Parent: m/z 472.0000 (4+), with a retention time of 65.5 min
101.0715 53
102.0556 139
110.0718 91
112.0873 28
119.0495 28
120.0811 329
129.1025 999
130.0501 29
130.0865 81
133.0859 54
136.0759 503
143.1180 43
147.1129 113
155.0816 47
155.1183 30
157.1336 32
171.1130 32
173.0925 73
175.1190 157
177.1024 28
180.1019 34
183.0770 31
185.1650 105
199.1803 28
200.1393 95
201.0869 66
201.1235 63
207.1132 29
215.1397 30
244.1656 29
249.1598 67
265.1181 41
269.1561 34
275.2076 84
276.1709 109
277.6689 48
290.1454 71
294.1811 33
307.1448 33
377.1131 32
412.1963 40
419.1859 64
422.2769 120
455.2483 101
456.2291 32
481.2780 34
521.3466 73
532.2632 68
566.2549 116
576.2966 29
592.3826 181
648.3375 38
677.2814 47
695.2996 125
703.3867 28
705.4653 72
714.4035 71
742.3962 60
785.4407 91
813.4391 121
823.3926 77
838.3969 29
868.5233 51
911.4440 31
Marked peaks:
y1: 147.1129
y2: 275.2076
y3: 422.2769
y4: 521.3466
y5: 592.3826
y6: 705.4653
y7: 868.5233
y1-H2O: 129.1025
y1-NH3: 130.0865
Q immonium: 101.0715
E immonium: 102.0556
F immonium: 120.0811
Y immonium: 136.0759
Rank 1: [Acetyl]-M[Oxidation]KQELEAEYLAVFKK, 99%
Mods: acetylation on the N-terminus and oxidation on M1 | Backbone bonds with an ion: 7 of 14 | Precursor neutral mass: 1883.971 Da | Order not fixed by the main ion series: M1-E8
Looks chimeric with: M[Oxidation]NDIVKEFEDR, 3+, precursor 471.22. Ions: y1 175.1190, y2 290.1454, b3 377.1131, y3 419.1859, y4 566.2549, y5 695.2996, y6 823.3926

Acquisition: Taxon: Homo sapiens. Sample details: material: peripheral blood mononuclear cells; treatment: inflammatory stimulation plus dexamethasone; extract: cytoplasmic proteins. Protease used: trypsin. Fragmentation | HCD.